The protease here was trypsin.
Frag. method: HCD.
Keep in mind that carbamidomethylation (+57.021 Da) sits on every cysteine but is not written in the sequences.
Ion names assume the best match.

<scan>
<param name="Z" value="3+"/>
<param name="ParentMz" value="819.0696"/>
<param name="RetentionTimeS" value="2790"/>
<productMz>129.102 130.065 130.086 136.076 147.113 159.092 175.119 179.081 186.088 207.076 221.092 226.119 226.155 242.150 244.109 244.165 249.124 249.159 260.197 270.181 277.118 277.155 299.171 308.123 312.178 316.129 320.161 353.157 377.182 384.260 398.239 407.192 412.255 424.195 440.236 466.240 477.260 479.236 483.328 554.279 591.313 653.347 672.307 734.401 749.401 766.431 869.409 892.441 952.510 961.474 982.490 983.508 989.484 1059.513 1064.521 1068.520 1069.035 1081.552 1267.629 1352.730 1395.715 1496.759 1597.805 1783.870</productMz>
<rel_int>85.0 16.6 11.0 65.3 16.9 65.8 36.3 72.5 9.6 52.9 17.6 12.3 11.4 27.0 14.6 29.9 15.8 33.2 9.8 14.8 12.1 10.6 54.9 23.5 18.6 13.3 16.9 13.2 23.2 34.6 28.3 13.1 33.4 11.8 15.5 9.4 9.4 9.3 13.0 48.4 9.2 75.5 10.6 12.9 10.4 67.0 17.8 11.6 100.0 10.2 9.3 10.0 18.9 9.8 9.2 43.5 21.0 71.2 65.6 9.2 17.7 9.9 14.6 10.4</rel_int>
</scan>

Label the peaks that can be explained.
175.119 y(1) +R
312.178 y(2) +H
440.236 y(3) +Q
554.279 y(4) +N
653.347 y(5) +V
766.431 y(6) +L
952.510 y(7) +W
1081.552 y(8) +E
1267.629 y(9) +W
1395.715 y(10) +K
1496.759 y(11) +T
1783.870 y(14) +ADT
892.441 y(14)++
989.484 y(16)++ +GH
1068.520 y(18)++ +GT
207.076 b(1) +[+43.0058]-Y
320.161 b(2) +I
377.182 b(3) +G
672.307 b(6) +TGH
749.401 y(6)-NH3
1064.521 y(8)-NH3
1059.513 y(18)-H2O++
179.081 a(1)
316.129 internal-WE
353.157 internal-GTGH
479.236 internal-VNQH
136.076 imm(Y)
159.092 imm(W)

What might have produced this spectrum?
[+43.0058]-YIGTGHADTTKWEWLVNQHR
Confidence: firm, 99%
Alternatives: none

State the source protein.
Splicing factor 3B subunit 5 (SF3B5, Q9BWJ5), residues 18 to 37.

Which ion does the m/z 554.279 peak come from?
That peak, m/z 554.279, is y(4): the last 4 residues (NQHR), charge 1+.